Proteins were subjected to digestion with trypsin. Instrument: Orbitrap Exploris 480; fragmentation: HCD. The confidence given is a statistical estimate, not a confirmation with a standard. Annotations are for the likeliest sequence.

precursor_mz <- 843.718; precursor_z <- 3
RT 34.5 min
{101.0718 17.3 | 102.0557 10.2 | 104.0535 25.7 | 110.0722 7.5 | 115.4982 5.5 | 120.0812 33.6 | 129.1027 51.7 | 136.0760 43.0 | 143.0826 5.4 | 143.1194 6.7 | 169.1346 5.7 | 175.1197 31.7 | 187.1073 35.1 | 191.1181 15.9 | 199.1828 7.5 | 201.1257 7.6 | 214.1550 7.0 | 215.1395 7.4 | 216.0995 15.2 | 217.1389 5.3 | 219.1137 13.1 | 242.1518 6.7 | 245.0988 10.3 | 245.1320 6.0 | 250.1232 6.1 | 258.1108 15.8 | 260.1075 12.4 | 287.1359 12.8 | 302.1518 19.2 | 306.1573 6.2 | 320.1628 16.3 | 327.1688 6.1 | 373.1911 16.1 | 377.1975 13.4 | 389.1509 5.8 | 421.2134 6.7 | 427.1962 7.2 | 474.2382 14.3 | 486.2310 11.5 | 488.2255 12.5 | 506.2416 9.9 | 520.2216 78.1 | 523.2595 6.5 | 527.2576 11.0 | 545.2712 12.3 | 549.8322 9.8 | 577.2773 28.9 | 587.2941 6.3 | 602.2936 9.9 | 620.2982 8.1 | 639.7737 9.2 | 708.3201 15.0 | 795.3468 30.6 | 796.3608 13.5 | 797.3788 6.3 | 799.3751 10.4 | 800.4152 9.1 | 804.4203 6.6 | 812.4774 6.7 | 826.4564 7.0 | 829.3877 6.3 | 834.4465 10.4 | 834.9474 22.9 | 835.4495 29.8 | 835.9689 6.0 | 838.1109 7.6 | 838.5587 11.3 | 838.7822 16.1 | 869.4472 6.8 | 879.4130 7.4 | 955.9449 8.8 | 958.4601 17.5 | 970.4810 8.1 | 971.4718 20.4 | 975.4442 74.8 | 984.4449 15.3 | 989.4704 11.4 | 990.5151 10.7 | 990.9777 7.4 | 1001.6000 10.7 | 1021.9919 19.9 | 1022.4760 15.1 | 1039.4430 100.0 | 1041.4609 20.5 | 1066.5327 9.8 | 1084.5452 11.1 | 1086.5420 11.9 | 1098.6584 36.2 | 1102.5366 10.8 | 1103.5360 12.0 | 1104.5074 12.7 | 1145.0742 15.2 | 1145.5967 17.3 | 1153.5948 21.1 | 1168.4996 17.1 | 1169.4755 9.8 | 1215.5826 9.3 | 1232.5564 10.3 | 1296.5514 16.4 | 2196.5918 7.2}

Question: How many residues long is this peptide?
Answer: It has 24 residues.

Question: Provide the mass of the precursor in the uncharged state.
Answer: 2528.132 Da, where the mass equals 3 times (m/z − 1.00728).

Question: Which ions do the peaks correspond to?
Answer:
- y9, 1039.4430
- y9 2+, 520.2216
- y9-CH4SO, 975.4442
- immonium F, 120.0812
- y1, 175.1197
- y7, 795.3468
- y5, 577.2773
- immonium M, 104.0535
- b11-H2O, 971.4718
- b3-H2O, 302.1518
- immonium Q, 101.0718
- y10, 1168.4996
- y11, 1296.5514
- b3, 320.1628
- b4-H2O, 373.1911
- a2, 191.1181
- y6, 708.3201
- b5-H2O, 474.2382
- y3, 377.1975
- b2, 219.1137
- y4-H2O, 488.2255
- b6-H2O, 545.2712
- b12 isotope, 1103.5360
- b11, 989.4704
- b12-H2O, 1084.5452
- b12, 1102.5366
- immonium E, 102.0557
- y4, 506.2416
- b7-H2O, 602.2936
- b13-H2O, 1215.5826
- y11-H2O 2+, 639.7737
- b7, 620.2982
- y2, 306.1573
- int(TAGP), 327.1688
- int(MQE), 389.1509

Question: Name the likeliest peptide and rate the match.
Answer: AFTATAGPGNTLMQEPM[+15.9949]SMAEAMR
Posterior probability: 99%
Other possibilities: -

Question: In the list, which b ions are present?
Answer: b2, b3, b7, b11 and b12.

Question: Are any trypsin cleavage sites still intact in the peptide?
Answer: Missed cleavages: none.

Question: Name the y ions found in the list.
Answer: y1, y2, y3, y4, y5, y6, y7, y9, y10 and y11.

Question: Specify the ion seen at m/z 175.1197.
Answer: The identity of the m/z 175.1197 peak is y1: the last residue (R), charge 1+.